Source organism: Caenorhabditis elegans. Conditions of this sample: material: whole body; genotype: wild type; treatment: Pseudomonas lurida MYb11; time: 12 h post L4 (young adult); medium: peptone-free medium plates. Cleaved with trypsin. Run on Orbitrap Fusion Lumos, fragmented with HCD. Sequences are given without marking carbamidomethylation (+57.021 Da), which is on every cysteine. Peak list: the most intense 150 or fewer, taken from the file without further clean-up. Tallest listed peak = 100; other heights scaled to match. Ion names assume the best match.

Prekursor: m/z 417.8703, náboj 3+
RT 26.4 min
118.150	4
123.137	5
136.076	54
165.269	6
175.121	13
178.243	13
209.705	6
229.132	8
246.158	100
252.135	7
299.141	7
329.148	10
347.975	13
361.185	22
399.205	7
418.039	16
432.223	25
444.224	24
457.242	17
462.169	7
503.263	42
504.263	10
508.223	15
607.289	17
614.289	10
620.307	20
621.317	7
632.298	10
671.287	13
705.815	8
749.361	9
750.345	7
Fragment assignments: 175.12 (y1); 246.16 (y2); 361.19 (y3); 432.22 (y4); 503.26 (y5); 252.14 (y5 2+); 632.30 (y6); 457.24 (b4); 620.31 (b5); 749.36 (b6); 229.13 (y2-NH3); 614.29 (y6-H2O); 329.15 (int(QAE)); 136.08 (imm Y); 504.26 (y5 isotope)
ID: KQAEYEAADAR (confidence 0.99)
PTMs: none
Mass error: -0.0 ppm
Backbone bonds with an ion: 7 of 10
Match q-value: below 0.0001
Protein: Myosin-4 (unc-54, P02566)
Protein positions: 1709-1719
Species: Caenorhabditis elegans
Observed mass: 1250.589 Da
Order taken from the database: K1-E4